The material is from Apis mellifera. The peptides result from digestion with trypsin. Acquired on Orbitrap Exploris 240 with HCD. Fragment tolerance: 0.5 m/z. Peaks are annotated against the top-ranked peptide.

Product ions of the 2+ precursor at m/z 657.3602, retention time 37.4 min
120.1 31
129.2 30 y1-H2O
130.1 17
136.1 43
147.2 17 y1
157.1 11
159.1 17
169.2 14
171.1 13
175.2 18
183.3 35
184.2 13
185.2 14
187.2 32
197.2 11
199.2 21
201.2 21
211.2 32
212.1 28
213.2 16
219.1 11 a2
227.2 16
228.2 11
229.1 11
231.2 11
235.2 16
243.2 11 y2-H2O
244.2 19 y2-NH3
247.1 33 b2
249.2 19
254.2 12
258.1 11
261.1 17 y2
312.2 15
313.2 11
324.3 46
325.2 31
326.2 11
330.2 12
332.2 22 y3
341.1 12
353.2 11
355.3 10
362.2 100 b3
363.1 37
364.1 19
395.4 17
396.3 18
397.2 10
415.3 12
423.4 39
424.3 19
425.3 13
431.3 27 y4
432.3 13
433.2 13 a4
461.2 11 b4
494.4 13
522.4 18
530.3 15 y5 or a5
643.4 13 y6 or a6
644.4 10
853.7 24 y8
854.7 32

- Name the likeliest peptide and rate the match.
  MDDVPILVVANK
Est. probability: 0.99

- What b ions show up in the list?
  b2, b3 and b4.

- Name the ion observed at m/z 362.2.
  m/z 362.2 = b3; the first 3 residues (MDD), charge 1+.

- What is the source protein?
  ADP-ribosylation factor-like protein 1 (726027, A0A7M7FZL8), residues 157 to 168.

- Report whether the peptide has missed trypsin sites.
  Count: 0.